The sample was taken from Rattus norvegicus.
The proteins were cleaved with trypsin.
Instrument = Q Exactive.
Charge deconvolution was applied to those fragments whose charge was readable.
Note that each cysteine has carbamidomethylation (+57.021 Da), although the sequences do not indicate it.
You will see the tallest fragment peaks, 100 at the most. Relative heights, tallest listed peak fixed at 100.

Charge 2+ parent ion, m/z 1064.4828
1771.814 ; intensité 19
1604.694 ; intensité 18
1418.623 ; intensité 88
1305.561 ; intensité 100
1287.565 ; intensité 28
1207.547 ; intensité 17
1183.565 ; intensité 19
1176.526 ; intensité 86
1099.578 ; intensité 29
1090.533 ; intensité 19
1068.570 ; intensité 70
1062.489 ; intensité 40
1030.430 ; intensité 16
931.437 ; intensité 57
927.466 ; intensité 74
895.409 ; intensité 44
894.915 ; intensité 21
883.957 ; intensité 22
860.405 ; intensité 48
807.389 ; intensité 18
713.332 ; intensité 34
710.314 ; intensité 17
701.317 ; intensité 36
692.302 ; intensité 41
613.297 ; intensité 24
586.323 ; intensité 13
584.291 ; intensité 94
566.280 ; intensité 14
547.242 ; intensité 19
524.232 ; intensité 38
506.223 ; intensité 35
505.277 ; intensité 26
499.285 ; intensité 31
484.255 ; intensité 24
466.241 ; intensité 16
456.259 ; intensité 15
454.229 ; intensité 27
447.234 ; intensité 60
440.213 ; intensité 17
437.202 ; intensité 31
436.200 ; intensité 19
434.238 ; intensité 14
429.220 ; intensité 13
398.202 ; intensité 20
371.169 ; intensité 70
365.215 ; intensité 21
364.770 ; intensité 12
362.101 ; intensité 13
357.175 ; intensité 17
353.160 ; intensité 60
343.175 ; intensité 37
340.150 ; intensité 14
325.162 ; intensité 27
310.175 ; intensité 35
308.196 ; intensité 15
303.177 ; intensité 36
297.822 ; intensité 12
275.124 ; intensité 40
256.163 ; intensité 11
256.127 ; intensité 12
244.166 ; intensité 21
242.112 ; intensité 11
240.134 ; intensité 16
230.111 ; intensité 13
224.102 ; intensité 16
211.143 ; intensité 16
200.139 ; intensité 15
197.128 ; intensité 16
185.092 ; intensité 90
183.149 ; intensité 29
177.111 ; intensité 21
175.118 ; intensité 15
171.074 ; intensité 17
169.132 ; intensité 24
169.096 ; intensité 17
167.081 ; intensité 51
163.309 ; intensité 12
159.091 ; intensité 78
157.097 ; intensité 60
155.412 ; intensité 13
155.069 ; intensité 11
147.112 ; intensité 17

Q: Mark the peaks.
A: 147.112 -> y1 +K, 310.175 -> y2 +Y, 447.234 -> y3 +H, 584.291 -> y4 +H, 713.332 -> y5 +E, 860.405 -> y6 +F, 931.437 -> y7 +A, 1062.489 -> y8 +M, 1176.526 -> y9 +N, 1305.561 -> y10 +E, 894.915 -> y14^2+, 340.150 -> b3 +(-17.03)-QEV, 437.202 -> b4 +P, 524.232 -> b5 +S, 710.314 -> b6 +W, 566.280 -> y4-H2O, 1287.565 -> y10-H2O, 701.317 -> y11-NH3^2+, 1771.814 -> y14-NH3, 506.223 -> b5-H2O, 692.302 -> b6-H2O, 353.160 -> int. PSW-H2O, 357.175 -> int. LEN, 371.169 -> int. PSW, 484.255 -> int. PSWL, 613.297 -> int. PSWLE, 159.091 -> Imm-W

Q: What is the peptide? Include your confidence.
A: (-17.03)-QEVPSWLENMAFEHHYK, 99%